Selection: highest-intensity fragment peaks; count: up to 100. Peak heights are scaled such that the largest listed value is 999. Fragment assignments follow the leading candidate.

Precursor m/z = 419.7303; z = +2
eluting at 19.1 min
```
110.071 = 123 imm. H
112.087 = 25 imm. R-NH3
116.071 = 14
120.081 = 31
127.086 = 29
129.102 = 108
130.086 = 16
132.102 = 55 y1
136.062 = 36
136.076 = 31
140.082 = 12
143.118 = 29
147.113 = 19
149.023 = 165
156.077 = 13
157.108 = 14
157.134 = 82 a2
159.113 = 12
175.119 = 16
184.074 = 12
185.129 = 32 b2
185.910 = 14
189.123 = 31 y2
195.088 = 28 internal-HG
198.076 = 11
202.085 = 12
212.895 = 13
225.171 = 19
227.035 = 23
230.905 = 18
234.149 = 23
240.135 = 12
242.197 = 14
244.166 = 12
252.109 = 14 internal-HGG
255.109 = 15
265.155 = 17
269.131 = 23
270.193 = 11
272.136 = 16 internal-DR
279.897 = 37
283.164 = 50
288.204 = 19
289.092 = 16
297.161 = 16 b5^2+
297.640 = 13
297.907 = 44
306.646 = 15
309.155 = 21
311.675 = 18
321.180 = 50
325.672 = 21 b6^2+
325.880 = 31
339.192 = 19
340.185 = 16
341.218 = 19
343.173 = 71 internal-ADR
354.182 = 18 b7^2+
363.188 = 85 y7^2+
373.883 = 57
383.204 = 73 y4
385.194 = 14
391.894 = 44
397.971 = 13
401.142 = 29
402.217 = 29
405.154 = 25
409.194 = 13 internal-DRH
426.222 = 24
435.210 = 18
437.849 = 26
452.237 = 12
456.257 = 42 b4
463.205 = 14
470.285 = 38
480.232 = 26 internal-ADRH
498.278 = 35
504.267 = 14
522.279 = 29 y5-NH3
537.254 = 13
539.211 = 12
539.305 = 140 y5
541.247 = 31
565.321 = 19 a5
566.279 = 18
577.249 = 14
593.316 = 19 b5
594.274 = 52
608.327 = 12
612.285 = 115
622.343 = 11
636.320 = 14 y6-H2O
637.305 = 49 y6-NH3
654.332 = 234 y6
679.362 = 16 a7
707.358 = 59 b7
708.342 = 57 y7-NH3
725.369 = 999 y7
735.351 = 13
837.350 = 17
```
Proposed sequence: IADRHGGL
Conf.: 99%
Modified residues: none
Calculated monoisotopic mass: 837.4457 Da
Mass error: +0.4 ppm
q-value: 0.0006
Protein match: Protein lin-7 homolog C (LIN7C, Q9NUP9)
Protein positions: 127-134
Residues whose order the peaks leave open: none

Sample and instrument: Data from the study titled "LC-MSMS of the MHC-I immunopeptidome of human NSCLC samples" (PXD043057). This sample is of Homo sapiens origin. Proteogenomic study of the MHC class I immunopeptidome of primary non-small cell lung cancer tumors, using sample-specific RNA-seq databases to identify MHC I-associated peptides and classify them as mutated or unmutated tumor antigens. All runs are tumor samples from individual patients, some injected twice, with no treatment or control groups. The sample: material: lung tumor tissue; clinical group: non-small cell lung carcinoma; extract: MHC class I immunoprecipitation (W6/32), eluted peptides. Protease digestion: not performed. These spectra were measured on orbitrap.